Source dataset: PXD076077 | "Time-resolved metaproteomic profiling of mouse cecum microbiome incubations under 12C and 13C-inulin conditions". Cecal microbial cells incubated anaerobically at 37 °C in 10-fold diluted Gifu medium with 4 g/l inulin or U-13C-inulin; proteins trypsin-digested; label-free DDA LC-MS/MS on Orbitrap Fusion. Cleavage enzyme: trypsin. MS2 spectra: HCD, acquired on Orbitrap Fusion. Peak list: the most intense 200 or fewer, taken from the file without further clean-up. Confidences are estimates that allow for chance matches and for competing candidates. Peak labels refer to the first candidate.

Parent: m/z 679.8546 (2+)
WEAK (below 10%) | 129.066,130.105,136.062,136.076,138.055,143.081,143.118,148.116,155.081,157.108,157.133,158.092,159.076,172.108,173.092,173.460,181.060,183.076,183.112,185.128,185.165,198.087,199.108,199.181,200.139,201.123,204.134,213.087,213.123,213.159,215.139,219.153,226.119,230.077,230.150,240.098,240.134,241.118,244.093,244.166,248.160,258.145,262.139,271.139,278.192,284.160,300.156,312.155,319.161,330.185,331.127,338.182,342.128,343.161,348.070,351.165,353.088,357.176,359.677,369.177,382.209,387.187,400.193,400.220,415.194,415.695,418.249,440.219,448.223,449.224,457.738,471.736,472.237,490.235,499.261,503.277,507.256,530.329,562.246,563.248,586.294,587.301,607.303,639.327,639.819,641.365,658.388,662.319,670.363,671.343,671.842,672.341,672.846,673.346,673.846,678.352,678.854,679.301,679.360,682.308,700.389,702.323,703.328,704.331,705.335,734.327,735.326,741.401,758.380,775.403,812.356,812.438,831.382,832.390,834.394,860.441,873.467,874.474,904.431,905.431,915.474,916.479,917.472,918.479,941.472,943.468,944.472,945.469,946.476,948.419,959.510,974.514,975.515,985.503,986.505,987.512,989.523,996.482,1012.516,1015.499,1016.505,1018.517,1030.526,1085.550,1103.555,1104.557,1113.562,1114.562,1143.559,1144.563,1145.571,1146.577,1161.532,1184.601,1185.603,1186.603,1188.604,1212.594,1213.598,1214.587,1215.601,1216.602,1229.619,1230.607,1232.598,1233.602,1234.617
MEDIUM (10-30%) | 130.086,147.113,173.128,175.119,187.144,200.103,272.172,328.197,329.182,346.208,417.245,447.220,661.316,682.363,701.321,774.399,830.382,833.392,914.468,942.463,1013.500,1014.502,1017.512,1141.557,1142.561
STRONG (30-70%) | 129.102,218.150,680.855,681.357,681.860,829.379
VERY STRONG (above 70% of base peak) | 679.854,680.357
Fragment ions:
y1	147.113
y2	218.150
y3	346.208
y4	417.245
y5	530.329
y6	658.388
y8	860.441
y9	959.510
b3	400.193
b4	499.261
b5	586.294
b6	701.321
b6²⁺	351.165
b7	829.379
b7²⁺	415.194
b8	942.463
b8²⁺	471.736
b9	1013.500
b9²⁺	507.256
b10	1141.557
b11	1212.594
y1-H2O	129.102
y1-NH3	130.086
y2-H2O	200.139
y2-NH3	201.123
y3-H2O	328.197
y3-NH3	329.182
y4-NH3	400.220
y6-NH3	641.365
b7-NH3	812.356
b9-NH3	996.482
a8	914.468
a9	985.503
a10	1113.562
a11	1184.601
p-NH3²⁺	671.343
p²⁺	679.854
int(AQA)	271.139
int(SDQ)	331.127
int(NEV)	343.161
int(DQI)	357.176
y1-H2O isotope	130.105
y1 isotope	148.116
y2 isotope	219.153
y3-NH3 isotope	330.185
b7²⁺ isotope	415.695
y4 isotope	418.249
b8²⁺ isotope	472.237
p-NH3²⁺ isotope	671.842
p-NH3²⁺ 2nd isotope	672.341
p-NH3²⁺ 3rd isotope	672.846
p²⁺ isotope	680.357
p²⁺ 2nd isotope	680.855
p²⁺ 3rd isotope	681.357
b6 isotope	702.323
b6 2nd isotope	703.328
b6 3rd isotope	704.331
b7 isotope	830.382
b7 2nd isotope	831.382
a8 isotope	915.474
a8 2nd isotope	916.479
b8 isotope	943.468
b8 2nd isotope	944.472
b8 3rd isotope	945.469
a9 isotope	986.505
a9 2nd isotope	987.512
b9 isotope	1014.502
b9 2nd isotope	1015.499
b9 3rd isotope	1016.505
a10 isotope	1114.562
b10 isotope	1142.561
b10 2nd isotope	1143.559
b10 3rd isotope	1144.563
a11 isotope	1185.603
a11 2nd isotope	1186.603
b11 isotope	1213.598
Sequences that fit:
1) RNEVSDQIAQAK | 99%
Precursor mass error: -0.3 ppm
Share of listed intensity explained: 60%